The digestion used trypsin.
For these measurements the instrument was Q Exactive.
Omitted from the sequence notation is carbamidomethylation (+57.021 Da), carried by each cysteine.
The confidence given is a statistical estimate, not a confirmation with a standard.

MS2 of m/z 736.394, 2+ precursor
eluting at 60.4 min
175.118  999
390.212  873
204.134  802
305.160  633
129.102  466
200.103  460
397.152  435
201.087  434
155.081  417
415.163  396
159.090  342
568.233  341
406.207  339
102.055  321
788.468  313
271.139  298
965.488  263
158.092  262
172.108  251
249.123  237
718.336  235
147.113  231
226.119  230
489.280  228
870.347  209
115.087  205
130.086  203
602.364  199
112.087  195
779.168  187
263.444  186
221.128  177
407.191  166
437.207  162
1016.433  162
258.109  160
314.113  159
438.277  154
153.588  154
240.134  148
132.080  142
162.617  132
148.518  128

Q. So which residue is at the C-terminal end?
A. K, lysine.

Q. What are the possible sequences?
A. {"QAAEQGVSVIVWGK": 0.99}

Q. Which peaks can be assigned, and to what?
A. 102.055 [immonium E] | 129.102 [y1-H2O] | 130.086 [y1-NH3] | 147.113 [y1] | 159.090 [immonium W] | 172.108 [a2] | 200.103 [b2] | 204.134 [y2] | 271.139 [b3] | 390.212 [y3] | 489.280 [y4] | 568.233 [b6-NH3] | 602.364 [y5] | 788.468 [y7]

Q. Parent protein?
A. Protein TolB (tolB, A0A0K2GGW8), residues 99 to 112.

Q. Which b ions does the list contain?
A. b2 and b3.